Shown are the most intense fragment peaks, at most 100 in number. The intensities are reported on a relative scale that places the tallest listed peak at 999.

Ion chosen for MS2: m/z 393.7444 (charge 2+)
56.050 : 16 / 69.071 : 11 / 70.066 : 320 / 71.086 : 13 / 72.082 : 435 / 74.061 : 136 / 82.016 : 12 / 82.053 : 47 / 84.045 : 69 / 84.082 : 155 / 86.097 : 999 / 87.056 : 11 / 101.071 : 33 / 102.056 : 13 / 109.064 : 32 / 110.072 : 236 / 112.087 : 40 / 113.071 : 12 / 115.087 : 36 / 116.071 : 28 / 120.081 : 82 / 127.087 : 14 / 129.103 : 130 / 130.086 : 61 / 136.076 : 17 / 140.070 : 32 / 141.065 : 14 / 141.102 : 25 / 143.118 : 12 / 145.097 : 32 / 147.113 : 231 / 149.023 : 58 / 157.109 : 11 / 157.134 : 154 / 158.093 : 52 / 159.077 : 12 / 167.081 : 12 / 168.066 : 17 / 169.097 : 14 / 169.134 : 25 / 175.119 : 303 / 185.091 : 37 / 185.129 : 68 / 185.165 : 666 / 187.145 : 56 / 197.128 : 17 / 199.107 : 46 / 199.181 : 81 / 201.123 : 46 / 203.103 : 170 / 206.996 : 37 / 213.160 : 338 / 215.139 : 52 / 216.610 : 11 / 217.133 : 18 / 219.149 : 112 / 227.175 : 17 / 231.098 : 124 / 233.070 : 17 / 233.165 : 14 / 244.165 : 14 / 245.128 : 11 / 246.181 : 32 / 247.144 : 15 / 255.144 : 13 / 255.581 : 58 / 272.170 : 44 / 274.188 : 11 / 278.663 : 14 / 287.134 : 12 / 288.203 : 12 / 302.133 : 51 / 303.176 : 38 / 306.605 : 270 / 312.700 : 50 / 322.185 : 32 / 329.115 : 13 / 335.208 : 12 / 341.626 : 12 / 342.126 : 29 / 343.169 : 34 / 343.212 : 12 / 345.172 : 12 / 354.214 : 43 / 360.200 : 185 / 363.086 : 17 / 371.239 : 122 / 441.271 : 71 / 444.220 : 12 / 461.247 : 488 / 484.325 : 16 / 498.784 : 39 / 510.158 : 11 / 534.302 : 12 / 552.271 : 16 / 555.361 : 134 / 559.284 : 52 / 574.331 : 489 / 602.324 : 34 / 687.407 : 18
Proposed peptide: VLITGGAR (confidence 95%)
Chemical formula: C34H63N11O10; Precursor mass error: -2.1 ppm; Bonds covered: 5 of 7; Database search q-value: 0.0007; Observed mass: 785.474 Da
Matched peaks: V immonium (72.08); T immonium (74.06); L/I immonium (86.10); R-NH3 immonium (112.09); internal-TG-H2O (141.07); y1-H2O (157.11); y1-NH3 (158.09); internal-TG (159.08); y1 (175.12); a2 (185.17); internal-IT-CO (187.15); internal-IT-H2O (197.13); internal-LI-CO (199.18); b2 (213.16); internal-IT (215.14); internal-LI (227.18); y6-H2O^2 (278.66); internal-TGGA (287.13); y3 (303.18); y7-H2O^2 (335.21); y4-NH3 (343.17); y4 (360.20); y5-NH3 (444.22); y5 (461.25); y6 (574.33)

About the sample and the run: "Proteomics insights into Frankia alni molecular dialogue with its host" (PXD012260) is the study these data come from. Sample species: Frankia alni ACN14a. Conditions of this sample: strain: ACN14a. The protease used was trypsin. Which instrument? Q Exactive.